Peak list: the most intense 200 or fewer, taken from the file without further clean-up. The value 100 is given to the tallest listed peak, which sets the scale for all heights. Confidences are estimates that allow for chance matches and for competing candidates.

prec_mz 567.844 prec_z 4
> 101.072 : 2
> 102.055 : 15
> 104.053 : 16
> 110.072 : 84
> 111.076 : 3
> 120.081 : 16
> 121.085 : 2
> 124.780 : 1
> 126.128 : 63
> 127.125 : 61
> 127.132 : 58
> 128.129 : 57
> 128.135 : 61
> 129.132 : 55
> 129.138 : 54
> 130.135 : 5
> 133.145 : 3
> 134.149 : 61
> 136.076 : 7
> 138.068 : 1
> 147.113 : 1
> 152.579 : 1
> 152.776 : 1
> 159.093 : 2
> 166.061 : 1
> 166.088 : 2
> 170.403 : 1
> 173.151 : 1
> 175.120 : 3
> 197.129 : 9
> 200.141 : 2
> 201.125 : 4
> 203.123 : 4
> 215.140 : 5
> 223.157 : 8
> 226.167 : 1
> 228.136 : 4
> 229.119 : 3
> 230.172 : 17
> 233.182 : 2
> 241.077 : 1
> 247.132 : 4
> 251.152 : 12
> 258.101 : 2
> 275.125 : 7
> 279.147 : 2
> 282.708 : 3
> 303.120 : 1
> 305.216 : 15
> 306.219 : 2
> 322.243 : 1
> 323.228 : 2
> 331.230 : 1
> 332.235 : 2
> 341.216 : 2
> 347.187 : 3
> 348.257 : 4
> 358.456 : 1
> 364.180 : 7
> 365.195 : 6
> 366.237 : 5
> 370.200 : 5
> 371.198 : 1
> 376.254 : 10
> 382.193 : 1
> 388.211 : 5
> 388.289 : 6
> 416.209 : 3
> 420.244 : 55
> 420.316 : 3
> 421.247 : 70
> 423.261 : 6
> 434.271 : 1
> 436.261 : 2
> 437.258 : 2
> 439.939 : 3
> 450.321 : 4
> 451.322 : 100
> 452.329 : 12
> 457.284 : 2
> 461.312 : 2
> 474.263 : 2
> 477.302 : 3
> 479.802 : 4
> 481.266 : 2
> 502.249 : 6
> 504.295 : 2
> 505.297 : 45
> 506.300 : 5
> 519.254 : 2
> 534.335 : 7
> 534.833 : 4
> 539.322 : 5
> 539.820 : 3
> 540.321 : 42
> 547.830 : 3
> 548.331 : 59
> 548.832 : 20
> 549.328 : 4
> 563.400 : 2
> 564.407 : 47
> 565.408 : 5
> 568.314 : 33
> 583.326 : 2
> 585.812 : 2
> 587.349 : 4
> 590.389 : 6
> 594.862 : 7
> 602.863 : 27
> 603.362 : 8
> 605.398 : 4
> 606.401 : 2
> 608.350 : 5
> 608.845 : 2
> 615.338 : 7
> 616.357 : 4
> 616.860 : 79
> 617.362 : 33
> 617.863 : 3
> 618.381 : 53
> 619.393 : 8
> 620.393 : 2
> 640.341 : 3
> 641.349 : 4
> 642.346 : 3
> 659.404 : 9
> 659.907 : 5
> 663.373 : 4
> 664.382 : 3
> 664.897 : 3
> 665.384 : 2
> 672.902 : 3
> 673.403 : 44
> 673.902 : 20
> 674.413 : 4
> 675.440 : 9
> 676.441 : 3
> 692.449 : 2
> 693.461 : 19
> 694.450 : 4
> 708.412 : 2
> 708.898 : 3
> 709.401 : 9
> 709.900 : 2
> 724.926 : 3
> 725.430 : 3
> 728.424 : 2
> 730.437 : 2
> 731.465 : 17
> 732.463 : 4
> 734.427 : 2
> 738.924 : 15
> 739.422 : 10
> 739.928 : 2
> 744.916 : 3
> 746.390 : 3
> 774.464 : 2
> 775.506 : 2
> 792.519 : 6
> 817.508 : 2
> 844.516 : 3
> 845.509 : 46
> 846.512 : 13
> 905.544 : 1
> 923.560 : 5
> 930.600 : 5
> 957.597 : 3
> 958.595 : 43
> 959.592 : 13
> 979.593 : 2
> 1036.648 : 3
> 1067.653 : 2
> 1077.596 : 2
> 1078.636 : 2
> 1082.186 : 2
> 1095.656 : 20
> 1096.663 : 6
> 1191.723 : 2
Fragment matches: immonium E 102.055, immonium M 104.053, immonium H 110.072, immonium H 13C 111.076, reporter 126.128, reporter 127.125, reporter 127.132, reporter 128.129, reporter 128.135, reporter 129.132, reporter 129.138, reporter 130.135, reporter 133.145, reporter 134.149, int IN-CO 200.141, int VE-CO 201.125, int IH-CO 223.157, y1++ 226.167, int IN 228.136, int VE 229.119, int HH-CO 247.132, int IH 251.152, int HH 275.125, y2++ 282.708, intact tag 305.216, intact tag 13C 306.219, a1+ 348.257, int NIH 365.195, b1+ 376.254, int HLM 382.193, int IHH 388.211, y1+ 451.322, y1+ 13C 452.329, a2+ 477.302, b2+ 505.297, b2+ 13C 506.300, int HHLM 519.254, b7-H2O++ 539.322, b7-H2O++ 13C 539.820, b7++ 548.331, b7++ 13C 548.832, y2+ 564.407, y2+ 13C 565.408, a3+ 590.389, b8-NH3++ 608.350, b8++ 616.860, b8++ 13C 617.362, b8++ 13C2 617.863, b3+ 618.381, b9++ 673.403, b9++ 13C 673.902, y3-H2O+ 675.440, y3-H2O+ 13C 676.441, b4+ 731.465, b4+ 13C 732.463, b10++ 738.924, b10++ 13C 739.422, b10++ 13C2 739.928, y4+ 792.519, b5+ 845.509, b5+ 13C 846.512, y5-H2O+ 905.544, y5+ 923.560, a6+ 930.600, b6+ 958.595, b6+ 13C 959.592, y6+ 1036.648, a7+ 1067.653, b7-NH3+ 1078.636, b7+ 1095.656, b7+ 13C 1096.663
ID: [+304.2071]-AELINIHHLMVELK[+304.2071]
Estimated probability: 99%
Modified residues: a TMTpro tag on the N-terminus and a TMTpro tag on K14
Elemental formula: C91[13C]14H176N22[15N]4O26S
Matched intensity: 71%
Cleavages seen: 12 of 13
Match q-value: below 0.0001
Order not fixed by the main ion series: V11-E12

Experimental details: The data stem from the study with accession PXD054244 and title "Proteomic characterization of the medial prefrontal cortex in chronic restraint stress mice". The sample analysed here came from Mus musculus. Conditions of this sample: material: medial prefrontal cortex. Digestion of the proteins employed trypsin. Mass spectrometer used: Orbitrap Fusion Lumos.